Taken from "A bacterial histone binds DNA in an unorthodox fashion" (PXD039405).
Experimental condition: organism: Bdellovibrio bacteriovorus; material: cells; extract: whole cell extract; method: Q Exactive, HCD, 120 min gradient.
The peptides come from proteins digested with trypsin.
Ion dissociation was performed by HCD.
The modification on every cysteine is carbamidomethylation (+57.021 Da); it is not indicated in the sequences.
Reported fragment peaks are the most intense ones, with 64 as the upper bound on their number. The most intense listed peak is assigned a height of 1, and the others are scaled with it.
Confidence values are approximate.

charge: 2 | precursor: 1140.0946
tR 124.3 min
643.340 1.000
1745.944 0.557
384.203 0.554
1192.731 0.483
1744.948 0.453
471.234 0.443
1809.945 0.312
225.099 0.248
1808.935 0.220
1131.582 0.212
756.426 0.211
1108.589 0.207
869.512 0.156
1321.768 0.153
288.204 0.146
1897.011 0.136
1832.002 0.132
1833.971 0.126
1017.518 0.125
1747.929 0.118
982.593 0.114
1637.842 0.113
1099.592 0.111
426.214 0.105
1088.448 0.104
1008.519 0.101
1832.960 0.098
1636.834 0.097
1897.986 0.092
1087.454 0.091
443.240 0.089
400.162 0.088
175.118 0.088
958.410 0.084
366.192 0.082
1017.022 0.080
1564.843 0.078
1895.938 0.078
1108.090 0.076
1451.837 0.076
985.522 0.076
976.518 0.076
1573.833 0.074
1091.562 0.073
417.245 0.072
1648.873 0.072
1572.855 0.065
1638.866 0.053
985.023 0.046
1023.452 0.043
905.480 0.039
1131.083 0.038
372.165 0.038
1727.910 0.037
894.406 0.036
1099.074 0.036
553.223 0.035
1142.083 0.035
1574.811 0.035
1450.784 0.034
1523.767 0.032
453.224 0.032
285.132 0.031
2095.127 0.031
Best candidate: VFHSPM(+15.99)NEEPLLLIPEELR
Match confidence: confident
Also possible: nothing close
Modified residues: oxidation on M6 | Calculated mass: 2278.1668 Da | Precursor mass error: +3.5 ppm | Cleavages seen: 13 of 18 | From protein: Serine protein kinase (B9G79_17180, A0A1Z3NCL3) | Location: 168-186 | Taxon: Bdellovibrio bacteriovorus | Observed mass: 2278.175 Da
Peaks accounted for:
* 175.118 = y(1)
* 225.099 = HS internal
* 285.132 = FH internal
* 288.204 = y(2)
* 366.192 = b(3)-H2O
* 372.165 = FHS internal
* 384.203 = b(3)
* 417.245 = y(3)
* 443.240 = a(4)
* 453.224 = b(4)-H2O
* 471.234 = b(4)
* 643.340 = y(5)
* 756.426 = y(6)
* 869.512 = y(7)
* 894.406 = b(8)-CH4SO
* 958.410 = b(8)
* 982.593 = y(8)
* 985.023 = y(17)-CH4SO^2
* 985.522 = y(17)-CH4SO^2 13C
* 1008.519 = y(17)-NH3^2
* 1017.022 = y(17)^2
* 1017.518 = y(17)^2 13C
* 1023.452 = b(9)-CH4SO
* 1087.454 = b(9)
* 1088.448 = b(9) 13C
* 1108.090 = parent-CH4SO^2
* 1131.083 = parent-H2O^2
* 1131.582 = parent-NH3^2
* 1192.731 = y(10)
* 1321.768 = y(11)
* 1523.767 = b(13)
* 1564.843 = y(13)
* 1636.834 = b(14)
* 1637.842 = b(14) 13C
* 1744.948 = y(15)-CH4SO
* 1745.944 = y(15)-CH4SO 13C
* 1808.935 = y(15)
* 1809.945 = y(15) 13C